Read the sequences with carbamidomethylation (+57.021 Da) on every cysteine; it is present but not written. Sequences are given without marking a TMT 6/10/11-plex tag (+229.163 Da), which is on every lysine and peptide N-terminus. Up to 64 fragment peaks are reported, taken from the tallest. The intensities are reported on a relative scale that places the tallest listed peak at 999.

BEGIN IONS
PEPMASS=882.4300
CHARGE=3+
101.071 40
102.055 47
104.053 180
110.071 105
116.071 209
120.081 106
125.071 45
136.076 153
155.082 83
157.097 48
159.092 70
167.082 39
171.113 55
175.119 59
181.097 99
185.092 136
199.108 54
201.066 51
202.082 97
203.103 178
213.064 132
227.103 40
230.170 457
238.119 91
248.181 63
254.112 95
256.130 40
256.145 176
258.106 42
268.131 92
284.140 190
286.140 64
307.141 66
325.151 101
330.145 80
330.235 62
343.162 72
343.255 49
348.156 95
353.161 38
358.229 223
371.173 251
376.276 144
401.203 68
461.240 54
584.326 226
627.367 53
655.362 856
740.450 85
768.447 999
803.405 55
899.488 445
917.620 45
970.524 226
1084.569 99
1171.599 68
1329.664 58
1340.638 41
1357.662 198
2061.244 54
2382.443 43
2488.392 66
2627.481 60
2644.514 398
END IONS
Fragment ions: 102.06 is E immonium; 104.05 is M immonium; 116.07 is y_1; 136.08 is Y immonium; 155.08 is GP internal; 159.09 is W immonium; 171.11 is LG internal; 181.10 is PT-H2O internal; 185.09 is y_2-H2O; 199.11 is PT internal; 202.08 is NS internal; 203.10 is y_2; 227.10 is PE internal; 230.17 is intact tag; 238.12 is GPT-H2O internal; 256.13 is GPT internal; 256.15 is PW-CO internal; 284.14 is PW internal; 286.14 is y_3-H2O; 330.15 is PSY-H2O internal; 330.24 is a_2; 343.16 is GPTS internal; 348.16 is PSY internal; 353.16 is PWS-H2O internal; 358.23 is b_2; 371.17 is PWS internal; 401.20 is y_4; 461.24 is PSYL internal; 584.33 is b_4; 627.37 is a_5; 655.36 is b_5; 740.45 is a_6; 768.45 is b_6; 899.49 is b_7; 970.52 is b_8; 1084.57 is b_9; 1171.60 is b_10; 1329.66 is a_12; 1340.64 is b_12-NH3; 1357.66 is b_12
Leading candidate: GAPEALMANSGEPWSPSYLGPTSP (prob. 0.99)
Modifications: only the fixed ones
Formula: C115[13C]4H178N27[15N]O38S
Precursor error: -0.0 ppm
Bond coverage: 12 of 23
Source protein: Hydroxycarboxylic acid receptor 2 (HCAR2, Q8TDS4)
Protein positions: 340-363
Precursor neutral mass: 2644.268 Da
Order not fixed by the main ion series: G1-A2, P3-E4, G11-E12, P13-G20, P21-T22

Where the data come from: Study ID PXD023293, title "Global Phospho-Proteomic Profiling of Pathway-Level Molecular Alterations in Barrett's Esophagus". In terms of species, the sample is from Homo sapiens. Conditions of this sample: material: esophageal biopsy; multiplexed: Barrett's esophagus, paired adjacent normal and non-Barrett's control biopsies. The digest was prepared with trypsin. Recorded on Q Exactive HF-X. Fragment m/z values are singly charged equivalents where a charge could be assigned, and as recorded otherwise.